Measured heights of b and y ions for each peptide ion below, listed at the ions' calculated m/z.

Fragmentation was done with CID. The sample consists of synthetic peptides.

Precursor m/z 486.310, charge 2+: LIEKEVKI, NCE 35
BEGIN PEAKS
227.175: 0.340 = b2
260.197: 0.120 = y2
356.218: 0.080 = b3
356.716: 0.060 = b6²⁺
359.265: 0.300 = y3
373.226: 0.110 = y6²⁺
420.763: 0.300 = b7²⁺
429.768: 1.000 = y7²⁺
613.356: 0.330 = b5
616.403: 0.190 = y5
712.424: 0.360 = b6
745.445: 0.870 = y6
840.519: 0.120 = b7
858.529: 0.140 = y7
END PEAKS

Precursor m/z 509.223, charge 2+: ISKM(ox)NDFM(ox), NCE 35
BEGIN PEAKS
166.053: 0.652 = y1
201.123: 0.261 = b2
313.122: 0.783 = y2
329.218: 0.087 = b3
409.165: 0.043 = y6²⁺
426.700: 0.290 = b7²⁺
428.149: 0.116 = y3
452.681: 0.246 = y7²⁺
476.254: 0.116 = b4
542.192: 0.072 = y4
590.297: 0.145 = b5
689.227: 0.159 = y5
705.324: 0.580 = b6
817.322: 0.855 = y6
852.392: 1.000 = b7
904.354: 0.768 = y7
END PEAKS

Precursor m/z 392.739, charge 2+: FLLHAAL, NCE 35
BEGIN PEAKS
132.102: 0.140 = y1
203.139: 0.030 = y2
261.160: 0.380 = b2
274.176: 0.020 = y3
327.192: 0.140 = b6²⁺
374.244: 0.030 = b3
411.235: 0.050 = y4
511.303: 0.060 = b4
524.319: 1.000 = y5
582.340: 0.050 = b5
637.403: 0.100 = y6
653.377: 0.560 = b6
END PEAKS

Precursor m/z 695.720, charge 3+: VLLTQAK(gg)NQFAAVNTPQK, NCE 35
BEGIN PEAKS
213.160: 0.120 = b2
275.171: 0.010 = y2
326.244: 0.150 = b3
343.695: 0.020 = y6²⁺
372.224: 0.120 = y3
414.732: 0.030 = y8²⁺
427.292: 0.120 = b4
473.272: 0.130 = y4
488.267: 0.090 = y9²⁺
491.788: 0.020 = b8²⁺
552.296: 0.080 = y10²⁺
555.350: 0.310 = b5
587.315: 0.400 = y5
609.317: 0.240 = y11²⁺
626.387: 0.220 = b6
629.351: 0.310 = b10²⁺
664.870: 0.450 = b11²⁺
686.383: 0.450 = y6
700.388: 0.040 = b12²⁺
730.386: 0.250 = y12²⁺
749.922: 0.250 = b13²⁺
757.420: 1.000 = y7
765.905: 0.360 = y13²⁺
806.944: 0.110 = b14²⁺
828.457: 0.980 = y8
829.934: 0.510 = y14²⁺
857.468: 0.160 = b15²⁺
868.525: 0.230 = b7
880.458: 0.570 = y15²⁺
905.994: 0.010 = b16²⁺
937.000: 0.580 = y16²⁺
970.023: 0.030 = b17²⁺
975.526: 0.290 = y9
982.568: 0.060 = b8
993.542: 0.050 = y17²⁺
1103.584: 0.070 = y10
1110.627: 0.050 = b9
1217.627: 0.010 = y11
1257.695: 0.020 = b10
END PEAKS

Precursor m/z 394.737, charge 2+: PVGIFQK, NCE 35
BEGIN PEAKS
147.113: 0.040 = y1
197.128: 0.200 = b2
254.150: 0.030 = b3
346.211: 0.010 = y6²⁺
367.234: 0.080 = b4
422.240: 0.070 = y3
514.302: 0.030 = b5
535.324: 0.030 = y4
592.345: 1.000 = y5
642.361: 0.040 = b6
691.414: 0.160 = y6
END PEAKS

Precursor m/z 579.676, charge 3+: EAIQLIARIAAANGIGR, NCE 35
BEGIN PEAKS
175.119: 0.020 = y1
201.087: 0.020 = b2
232.140: 0.130 = y2
258.648: 0.020 = y5²⁺
294.167: 0.010 = y6²⁺
314.171: 0.020 = b3
329.685: 0.020 = y7²⁺
345.224: 0.070 = y3
365.204: 0.030 = y8²⁺
402.246: 0.260 = y4
421.746: 0.010 = y9²⁺
442.230: 0.020 = b4
448.272: 0.420 = b8²⁺
499.796: 0.120 = y10²⁺
504.814: 0.470 = b9²⁺
516.289: 0.430 = y5
535.315: 0.140 = y11²⁺
540.332: 1.000 = b10²⁺
555.314: 0.150 = b5
587.326: 0.370 = y6
591.857: 0.130 = y12²⁺
611.369: 0.220 = b12²⁺
648.399: 0.130 = y13²⁺
658.363: 0.650 = y7
668.398: 0.170 = b6
696.902: 0.150 = b14²⁺
712.428: 0.190 = y14²⁺
729.400: 0.230 = y8
739.435: 0.140 = b7
753.444: 0.260 = b15²⁺
768.970: 0.090 = y15²⁺
781.954: 0.080 = b16²⁺
804.489: 0.040 = y16²⁺
842.484: 0.060 = y9
895.536: 0.040 = b8
1008.620: 0.020 = b9
1079.657: 0.030 = b10
1221.731: 0.010 = b12
END PEAKS